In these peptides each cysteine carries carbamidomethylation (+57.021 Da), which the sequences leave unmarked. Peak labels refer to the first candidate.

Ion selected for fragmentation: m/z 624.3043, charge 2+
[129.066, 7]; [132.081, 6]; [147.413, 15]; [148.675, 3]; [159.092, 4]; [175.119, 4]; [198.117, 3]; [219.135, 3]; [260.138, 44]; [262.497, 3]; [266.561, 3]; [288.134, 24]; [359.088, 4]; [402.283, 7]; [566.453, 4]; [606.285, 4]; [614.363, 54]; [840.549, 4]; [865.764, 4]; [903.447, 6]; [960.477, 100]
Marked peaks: {"Imm-W": 159.092, "y1+": 175.119, "a2+": 260.138, "b2+": 288.134, "y3+": 402.283, "y5+": 614.363, "y8+": 903.447, "y9+": 960.477}
Call: TWGSSDPDVKR, 99%
Modified residues: none; Explained intensity: 79%; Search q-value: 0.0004; Species: Trichoplusia ni; Precursor neutral mass: 1246.594 Da; Order not fixed by the main ion series: T1-W2, S4-D6, P7-D8, V9-K10

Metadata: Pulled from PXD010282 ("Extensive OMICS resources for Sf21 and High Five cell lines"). Organisms in this study: Spodoptera frugiperda and Trichoplusia ni. Sample conditions: strain: High Five; material: cells; extract: tryptic peptides, high pH reversed-phase prefractionated; method: MaxQuant Andromeda peak list, HCD FTMS. Digest: trypsin. Fragments with a clear isotope pattern were recalculated as singly charged ions.